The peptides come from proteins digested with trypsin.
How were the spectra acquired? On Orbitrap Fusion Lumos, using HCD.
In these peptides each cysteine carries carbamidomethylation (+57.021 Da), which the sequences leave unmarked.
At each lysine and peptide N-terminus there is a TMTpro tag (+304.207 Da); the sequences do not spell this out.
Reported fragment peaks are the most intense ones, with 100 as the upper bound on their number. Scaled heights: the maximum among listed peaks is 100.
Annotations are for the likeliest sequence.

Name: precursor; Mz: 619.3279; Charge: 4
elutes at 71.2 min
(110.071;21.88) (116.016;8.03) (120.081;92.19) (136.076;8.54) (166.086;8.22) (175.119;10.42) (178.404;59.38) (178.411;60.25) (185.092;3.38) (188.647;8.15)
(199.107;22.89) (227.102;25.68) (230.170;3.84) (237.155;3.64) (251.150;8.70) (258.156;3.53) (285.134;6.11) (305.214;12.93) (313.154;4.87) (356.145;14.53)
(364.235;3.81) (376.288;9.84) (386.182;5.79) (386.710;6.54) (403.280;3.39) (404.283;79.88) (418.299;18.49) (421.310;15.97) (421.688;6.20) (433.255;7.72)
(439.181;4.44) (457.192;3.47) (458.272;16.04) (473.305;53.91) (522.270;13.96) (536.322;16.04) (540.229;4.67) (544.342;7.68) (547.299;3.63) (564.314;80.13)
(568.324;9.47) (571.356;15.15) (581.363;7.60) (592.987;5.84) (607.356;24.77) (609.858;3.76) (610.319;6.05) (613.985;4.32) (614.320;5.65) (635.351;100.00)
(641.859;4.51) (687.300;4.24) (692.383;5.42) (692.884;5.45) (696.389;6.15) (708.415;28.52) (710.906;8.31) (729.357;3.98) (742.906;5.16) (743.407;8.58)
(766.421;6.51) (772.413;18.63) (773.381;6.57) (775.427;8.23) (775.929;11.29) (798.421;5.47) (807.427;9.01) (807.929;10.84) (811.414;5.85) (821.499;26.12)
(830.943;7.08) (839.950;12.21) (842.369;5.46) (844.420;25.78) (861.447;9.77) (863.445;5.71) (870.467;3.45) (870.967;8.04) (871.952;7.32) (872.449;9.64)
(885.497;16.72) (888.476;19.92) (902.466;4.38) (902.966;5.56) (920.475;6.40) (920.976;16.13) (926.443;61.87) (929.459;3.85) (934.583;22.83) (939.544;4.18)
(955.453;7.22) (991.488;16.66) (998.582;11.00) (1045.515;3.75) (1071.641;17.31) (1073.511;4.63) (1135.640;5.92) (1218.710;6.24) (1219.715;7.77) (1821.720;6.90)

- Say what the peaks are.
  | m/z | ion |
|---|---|
| 175.12 | y1+ +R |
| 522.27 | y4+ +SLM(ox) |
| 772.41 | y6+ +HL |
| 386.71 | y6++ |
| 885.50 | y7+ +L |
| 998.58 | y8+ +L |
| 1135.64 | y9+ +H |
| 568.32 | y9++ |
| 641.86 | y10++ +F |
| 692.38 | y11++ +T |
| 742.91 | y12++ +T |
| 807.43 | y13++ +E |
| 871.95 | y14++ +E |
| 404.28 | b1+ +V |
| 564.31 | b2+ +C |
| 635.35 | b3+ +A |
| 861.45 | b5+ +PE |
| 920.48 | b13++ |
| 613.99 | b13+++ |
| 258.16 | y2-CH4SO+ |
| 458.27 | y4-CH4SO+ |
| 571.36 | y5-CH4SO+ |
| 708.42 | y6-CH4SO+ |
| 821.50 | y7-CH4SO+ |
| 934.58 | y8-CH4SO+ |
| 1071.64 | y9-CH4SO+ |
| 1218.71 | y10-CH4SO+ |
| 609.86 | y10-CH4SO++ |
| 710.91 | y12-CH4SO++ |
| 775.43 | y13-CH4SO++ |
| 798.42 | y13-H2O++ |
| 839.95 | y14-CH4SO++ |
| 376.29 | a1+ |
| 536.32 | a2+ |
| 607.36 | a3+ |
| 356.15 | int(PEE) |
| 364.24 | int(HLL) |
| 386.18 | int(TFH) |
| 457.19 | int(PEET) |
| 110.07 | imm. H |
| 120.08 | imm. F |
| 305.21 | tag ion |
| 614.32 | b13+++ iso1 |
| 692.88 | y11++ iso1 |
| 743.41 | y12++ iso1 |
| 775.93 | y13-CH4SO++ iso1 |
| 807.93 | y13++ iso1 |
| 872.45 | y14++ iso1 |
| 1219.72 | y10-CH4SO+ iso1 |

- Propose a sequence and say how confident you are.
  VCAPEETTFHLLHLSLM(ox)R [99%]

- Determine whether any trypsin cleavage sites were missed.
  No, none.